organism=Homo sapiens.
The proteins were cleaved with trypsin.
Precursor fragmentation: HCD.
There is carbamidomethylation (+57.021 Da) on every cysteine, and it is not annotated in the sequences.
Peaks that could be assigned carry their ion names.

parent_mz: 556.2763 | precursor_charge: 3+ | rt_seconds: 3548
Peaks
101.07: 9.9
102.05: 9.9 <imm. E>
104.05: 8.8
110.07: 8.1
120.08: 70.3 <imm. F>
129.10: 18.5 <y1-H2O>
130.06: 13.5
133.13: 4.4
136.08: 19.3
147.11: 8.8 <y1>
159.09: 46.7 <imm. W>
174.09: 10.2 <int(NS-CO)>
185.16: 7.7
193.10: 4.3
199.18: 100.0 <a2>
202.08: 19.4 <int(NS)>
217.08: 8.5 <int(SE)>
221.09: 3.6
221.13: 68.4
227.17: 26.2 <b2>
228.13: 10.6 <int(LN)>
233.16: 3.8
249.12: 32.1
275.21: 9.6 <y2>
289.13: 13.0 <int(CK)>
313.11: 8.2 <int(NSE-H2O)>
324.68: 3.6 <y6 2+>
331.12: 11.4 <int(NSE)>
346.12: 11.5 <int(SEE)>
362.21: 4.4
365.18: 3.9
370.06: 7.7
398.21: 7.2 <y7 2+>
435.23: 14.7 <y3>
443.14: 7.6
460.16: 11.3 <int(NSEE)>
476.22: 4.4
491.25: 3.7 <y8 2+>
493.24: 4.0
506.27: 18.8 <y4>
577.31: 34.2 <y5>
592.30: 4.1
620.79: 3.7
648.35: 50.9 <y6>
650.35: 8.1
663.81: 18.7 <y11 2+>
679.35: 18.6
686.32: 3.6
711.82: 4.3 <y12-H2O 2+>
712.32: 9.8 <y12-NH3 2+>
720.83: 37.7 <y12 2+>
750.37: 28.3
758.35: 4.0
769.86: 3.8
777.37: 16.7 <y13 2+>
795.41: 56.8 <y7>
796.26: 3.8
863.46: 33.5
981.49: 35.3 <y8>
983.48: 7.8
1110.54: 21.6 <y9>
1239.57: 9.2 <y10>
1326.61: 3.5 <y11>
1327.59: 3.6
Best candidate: ILNSEEWFAAACKK (very strong, 99%)
Theoretical neutral mass: 1665.8185 Da; Explained intensity: 69%; Bonds covered: 13 of 13; Taxon: Homo sapiens